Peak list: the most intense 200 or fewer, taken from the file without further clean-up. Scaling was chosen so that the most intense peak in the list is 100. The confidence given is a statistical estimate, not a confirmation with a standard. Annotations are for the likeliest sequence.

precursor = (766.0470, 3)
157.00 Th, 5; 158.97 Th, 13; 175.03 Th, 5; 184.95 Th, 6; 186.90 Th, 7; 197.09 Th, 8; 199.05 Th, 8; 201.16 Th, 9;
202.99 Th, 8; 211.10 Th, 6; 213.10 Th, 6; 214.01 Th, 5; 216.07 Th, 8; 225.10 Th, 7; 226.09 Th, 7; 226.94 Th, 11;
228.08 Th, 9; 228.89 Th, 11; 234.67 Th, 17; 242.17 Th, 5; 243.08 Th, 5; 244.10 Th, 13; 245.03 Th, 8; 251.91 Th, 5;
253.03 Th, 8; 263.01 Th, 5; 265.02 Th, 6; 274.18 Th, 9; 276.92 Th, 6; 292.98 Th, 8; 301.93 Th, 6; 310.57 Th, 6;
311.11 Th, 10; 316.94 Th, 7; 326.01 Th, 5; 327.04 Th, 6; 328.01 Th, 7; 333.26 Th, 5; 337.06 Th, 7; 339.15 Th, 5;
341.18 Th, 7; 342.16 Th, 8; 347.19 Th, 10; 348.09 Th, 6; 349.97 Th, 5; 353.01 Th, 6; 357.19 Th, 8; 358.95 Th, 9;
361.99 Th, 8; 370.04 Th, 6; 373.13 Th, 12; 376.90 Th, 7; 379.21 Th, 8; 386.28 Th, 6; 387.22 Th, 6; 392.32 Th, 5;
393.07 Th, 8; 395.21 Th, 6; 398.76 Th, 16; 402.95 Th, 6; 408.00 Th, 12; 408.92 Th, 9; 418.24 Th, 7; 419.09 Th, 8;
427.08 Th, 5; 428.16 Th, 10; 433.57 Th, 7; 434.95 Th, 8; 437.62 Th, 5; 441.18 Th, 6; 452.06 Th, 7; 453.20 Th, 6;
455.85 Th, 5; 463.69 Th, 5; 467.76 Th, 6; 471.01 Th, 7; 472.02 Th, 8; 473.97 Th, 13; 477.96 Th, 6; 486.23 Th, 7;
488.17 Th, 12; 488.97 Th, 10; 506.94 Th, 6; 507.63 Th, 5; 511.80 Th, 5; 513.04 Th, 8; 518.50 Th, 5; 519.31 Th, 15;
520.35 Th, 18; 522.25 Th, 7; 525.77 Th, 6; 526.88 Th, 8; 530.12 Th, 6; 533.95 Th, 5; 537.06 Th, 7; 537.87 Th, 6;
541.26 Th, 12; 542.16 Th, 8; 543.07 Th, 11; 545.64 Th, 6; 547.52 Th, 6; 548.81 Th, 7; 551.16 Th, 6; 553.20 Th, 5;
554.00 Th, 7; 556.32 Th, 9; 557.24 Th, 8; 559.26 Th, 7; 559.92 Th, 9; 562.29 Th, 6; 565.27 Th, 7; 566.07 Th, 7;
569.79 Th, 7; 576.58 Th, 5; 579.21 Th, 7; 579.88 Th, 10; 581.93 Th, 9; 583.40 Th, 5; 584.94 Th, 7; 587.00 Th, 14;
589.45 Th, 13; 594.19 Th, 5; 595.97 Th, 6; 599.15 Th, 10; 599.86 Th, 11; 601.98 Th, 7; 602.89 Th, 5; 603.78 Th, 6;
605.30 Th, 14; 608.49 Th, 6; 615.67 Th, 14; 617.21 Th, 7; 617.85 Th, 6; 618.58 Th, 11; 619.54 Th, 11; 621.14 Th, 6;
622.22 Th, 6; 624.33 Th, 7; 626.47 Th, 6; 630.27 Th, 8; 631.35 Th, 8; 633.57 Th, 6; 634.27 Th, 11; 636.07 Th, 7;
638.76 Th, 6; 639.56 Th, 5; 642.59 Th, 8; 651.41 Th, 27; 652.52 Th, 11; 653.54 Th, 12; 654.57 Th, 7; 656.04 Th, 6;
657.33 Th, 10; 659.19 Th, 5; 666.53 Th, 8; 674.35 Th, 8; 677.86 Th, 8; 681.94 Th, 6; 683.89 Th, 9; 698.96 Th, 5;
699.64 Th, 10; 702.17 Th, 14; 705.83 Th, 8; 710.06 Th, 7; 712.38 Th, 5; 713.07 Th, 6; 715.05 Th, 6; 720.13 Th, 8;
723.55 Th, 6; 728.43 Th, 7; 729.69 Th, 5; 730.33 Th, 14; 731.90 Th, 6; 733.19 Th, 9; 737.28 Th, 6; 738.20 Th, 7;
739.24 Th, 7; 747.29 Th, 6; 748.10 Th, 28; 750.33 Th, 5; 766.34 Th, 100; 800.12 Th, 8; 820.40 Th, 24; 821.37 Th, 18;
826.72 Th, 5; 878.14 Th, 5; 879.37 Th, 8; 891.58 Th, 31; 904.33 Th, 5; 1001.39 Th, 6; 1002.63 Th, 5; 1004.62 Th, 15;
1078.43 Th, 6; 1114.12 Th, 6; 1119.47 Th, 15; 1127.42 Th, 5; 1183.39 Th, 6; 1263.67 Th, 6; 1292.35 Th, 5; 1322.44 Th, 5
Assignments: y3 +LSK at 347.19; y4 +A at 418.24; y5 +T at 519.31; y8 +SDV at 820.40; y9 +A at 891.58; y10 +L at 1004.62; y11 +D at 1119.47; y13²⁺ +SV at 653.54; y14²⁺ +L at 710.06; b2 +NE at 244.10; b4 +DE at 488.17; b6 +YV at 750.33; b9 +QLS at 1078.43; b10²⁺ +V at 589.45; b2-H2O at 226.09
Putative IDs:
  NEDEYVQLSVDLASDVTALSK, probability 99%
Calculated mass: 2295.1118 Da
Explained intensity: 11%
Residues the ladder does not order: N1-E2, D3-E4, Y5-V6, S14-V16, L19-K21

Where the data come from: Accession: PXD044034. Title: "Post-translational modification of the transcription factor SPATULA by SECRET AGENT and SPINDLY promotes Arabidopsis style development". Organism: Arabidopsis thaliana. Conditions of this sample: material: inflorescence. The digest was prepared with trypsin. How were the spectra acquired? On Orbitrap Fusion, using HCD. Fragment tolerance: 0.5 m/z.